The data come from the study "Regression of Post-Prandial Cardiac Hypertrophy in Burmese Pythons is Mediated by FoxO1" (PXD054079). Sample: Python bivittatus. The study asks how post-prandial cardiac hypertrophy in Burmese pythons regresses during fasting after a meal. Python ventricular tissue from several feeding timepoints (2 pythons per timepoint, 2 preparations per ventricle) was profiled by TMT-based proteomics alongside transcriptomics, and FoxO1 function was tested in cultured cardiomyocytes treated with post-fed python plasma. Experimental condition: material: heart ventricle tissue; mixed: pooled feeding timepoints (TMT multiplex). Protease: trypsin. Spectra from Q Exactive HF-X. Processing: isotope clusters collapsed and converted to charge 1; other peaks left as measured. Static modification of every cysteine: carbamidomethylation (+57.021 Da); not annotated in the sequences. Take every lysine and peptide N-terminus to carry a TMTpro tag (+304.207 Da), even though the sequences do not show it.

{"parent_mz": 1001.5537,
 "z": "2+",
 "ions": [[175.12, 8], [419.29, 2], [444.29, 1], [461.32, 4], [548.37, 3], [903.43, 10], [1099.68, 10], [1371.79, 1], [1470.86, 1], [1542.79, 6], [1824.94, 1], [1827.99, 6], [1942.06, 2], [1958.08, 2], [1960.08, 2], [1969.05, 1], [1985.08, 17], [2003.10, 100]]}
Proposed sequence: RPVLLTDSGGAVNQDR
ID confidence: high
Next best: none in contention
Monoisotopic mass: 2001.0928 Da
Precursor mass error: +0.0 ppm
Explained intensity: 23%
From protein: Transforming growth factor beta-1-induced transcript 1 protein (TGFB1I1, A0A9F5MWV2)
Precursor neutral mass: 2001.093 Da
Order not shown by the fragments: P2-D7, S8-A11, N13-D15
Labelled peaks: 175.12 [y1] | 461.32 [b1] | 903.43 [y9] | 1099.68 [b7] | 1371.79 [b11] | 1470.86 [b12] | 1827.99 [b15]